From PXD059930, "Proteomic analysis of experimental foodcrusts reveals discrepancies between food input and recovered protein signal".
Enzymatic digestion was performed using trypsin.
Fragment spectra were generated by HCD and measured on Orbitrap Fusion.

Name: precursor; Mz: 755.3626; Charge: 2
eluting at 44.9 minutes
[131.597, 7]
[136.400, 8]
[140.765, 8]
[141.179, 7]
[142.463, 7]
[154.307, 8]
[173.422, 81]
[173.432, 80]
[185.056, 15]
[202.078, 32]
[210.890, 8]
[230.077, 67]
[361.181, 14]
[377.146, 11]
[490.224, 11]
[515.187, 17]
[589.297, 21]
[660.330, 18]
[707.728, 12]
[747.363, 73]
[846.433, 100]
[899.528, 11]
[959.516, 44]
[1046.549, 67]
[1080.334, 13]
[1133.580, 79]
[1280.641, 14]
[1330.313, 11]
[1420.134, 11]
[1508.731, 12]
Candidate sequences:
- DNFSSIVSAVEEGR, 99%
Mods: none; Monoisotopic mass: 1508.7107 Da; Precursor mass error: -0.0 ppm; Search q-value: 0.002; Protein: Calcium-transporting ATPase (atp2a1l, A0A1S3NFL1); Protein positions: 736-749; Species: Salmo salar; Termini: one end was not made by the enzyme; Order not fixed by the main ion series: D1-N2, E12-R14
Peaks accounted for: b2 (230.077) | y3 (361.181) | b3 (377.146) | y4 (490.224) | y5 (589.297) | y6 (660.330) | y7 (747.363) | y8 (846.433) | y9 (959.516) | y10 (1046.549) | y11 (1133.580) | y12 (1280.641)